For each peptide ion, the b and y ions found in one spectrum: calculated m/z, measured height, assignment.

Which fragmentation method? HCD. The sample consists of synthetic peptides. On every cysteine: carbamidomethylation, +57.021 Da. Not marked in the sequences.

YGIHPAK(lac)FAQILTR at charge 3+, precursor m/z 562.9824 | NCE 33
175.119/307 y1
221.092/31 b2
276.167/233 y2
389.251/638 y3
420.224/313 b7²⁺
471.235/321 b4
493.758/59 b8²⁺
502.335/996 y4
529.277/39 b9²⁺
568.288/29 b5
593.306/21 b10²⁺
608.856/48 y10²⁺
630.393/999 y5
639.325/200 b6
677.385/73 y11²⁺
701.430/544 y6
762.438/72 y13²⁺
839.441/606 b7
848.499/316 y7
986.509/376 b8
1048.615/36 y8
1057.547/184 b9
1119.652/24 y9
1185.605/144 b10
1216.705/181 y10

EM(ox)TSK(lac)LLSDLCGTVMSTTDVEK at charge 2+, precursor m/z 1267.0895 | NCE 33
147.113/521 y1
276.155/479 y2
277.085/672 b2
375.224/359 y3
378.133/536 b3
490.251/276 y4
591.298/540 y5
665.281/713 b5
692.346/623 y6
778.365/366 b6
779.378/999 y7
910.419/934 y8
1009.487/421 y9
1167.556/839 y11

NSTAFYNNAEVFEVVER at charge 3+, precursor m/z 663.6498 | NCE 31
175.119/999 y1
202.082/360 b2
303.130/131 b3
304.162/372 y2
316.174/28 y5²⁺
374.167/220 b4
403.230/252 y3
439.243/201 y7²⁺
502.298/375 y4
521.235/110 b5
539.282/87 y9²⁺
631.341/397 y5
684.299/69 b6
778.409/870 y6
798.342/29 b7
808.391/43 y13²⁺
877.478/407 y7
912.385/41 b8
983.422/76 b9
1006.520/490 y8
1077.557/161 y9
1112.464/86 b10
1191.600/19 y10
1211.533/45 b11
1305.643/57 y11

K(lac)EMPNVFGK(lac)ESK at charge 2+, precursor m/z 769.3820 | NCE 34
147.113/128 y1
234.145/149 y2
330.166/999 b2
363.187/55 y3
461.206/450 b3
539.282/117 y9²⁺
620.325/361 y5
767.393/409 y6
866.462/173 y7
975.460/75 b8
980.505/152 y8
1077.557/944 y9
1175.577/28 b9
1208.598/286 y10
1337.641/70 y11

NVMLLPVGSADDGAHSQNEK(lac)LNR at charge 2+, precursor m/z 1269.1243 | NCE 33
175.119/58 y1
214.119/543 b2
289.162/40 y2
345.159/999 b3
402.246/45 y3
458.243/361 b4
571.327/66 b5
602.362/105 y4
663.331/20 y11²⁺
720.845/27 y12²⁺
731.405/33 y5
845.448/67 y6
885.904/68 y16²⁺
973.506/44 y7
983.964/366 y18²⁺
1040.506/41 y19²⁺
1060.538/220 y8
1197.597/134 y9
1269.614/233 b13
1325.656/319 y11
1440.683/181 y12
1555.710/42 y13
1626.747/48 y14
1713.779/51 y15
1770.800/85 y16
1869.869/41 y17
1966.921/361 y18

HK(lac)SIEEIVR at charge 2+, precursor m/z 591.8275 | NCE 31
175.119/195 y1
274.187/34 y2
323.182/35 y5²⁺
338.182/674 b2
387.271/36 y3
398.695/4 b6²⁺
425.214/57 b3
455.237/25 b7²⁺
516.314/76 y4
523.298/19 y8²⁺
538.298/20 b4
645.357/60 y5
667.341/27 b5
758.441/109 y6
796.384/96 b6
845.473/999 y7
909.468/44 b7
1008.536/7 b8
1045.589/459 y8

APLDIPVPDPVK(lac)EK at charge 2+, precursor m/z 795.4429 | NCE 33
147.113/24 y1
169.097/140 b2
276.155/15 y2
282.181/52 b3
397.208/722 b4
442.740/18 y7²⁺
476.271/141 y3
492.274/27 y8²⁺
510.292/189 b5
540.800/6 y9²⁺
575.340/15 y4
597.342/6 y10²⁺
607.345/14 b6
672.393/679 y5
706.413/17 b7
787.420/26 y6
884.472/631 y7
918.493/15 b9
983.541/54 y8
1080.594/999 y9
1114.614/5 b11
1193.678/67 y10
1308.705/57 y11
1421.789/34 y12
1443.773/4 b13

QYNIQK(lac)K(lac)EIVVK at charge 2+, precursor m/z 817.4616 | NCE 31
147.113/951 y1
246.181/999 y2
292.129/750 b2
345.250/780 y3
406.172/696 b3
424.219/38 b6²⁺
458.334/399 y4
494.308/91 y7²⁺
519.256/265 b4
524.277/34 b7²⁺
558.337/221 y8²⁺
587.376/662 y5
614.879/67 y9²⁺
753.432/27 y11²⁺
787.492/862 y6
847.431/590 b6
987.608/485 y7
1047.547/45 b7
1115.667/589 y8
1228.751/346 y9
1342.794/772 y10
1388.742/66 b10
1505.857/77 y11

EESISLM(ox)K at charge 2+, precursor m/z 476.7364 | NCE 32
147.113/265 y1
259.092/82 b2
294.148/393 y2
346.124/25 b3
347.694/10 y6²⁺
407.232/130 y3
494.264/999 y4
607.348/100 y5
694.380/317 y6
806.360/7 b7
823.423/3 y7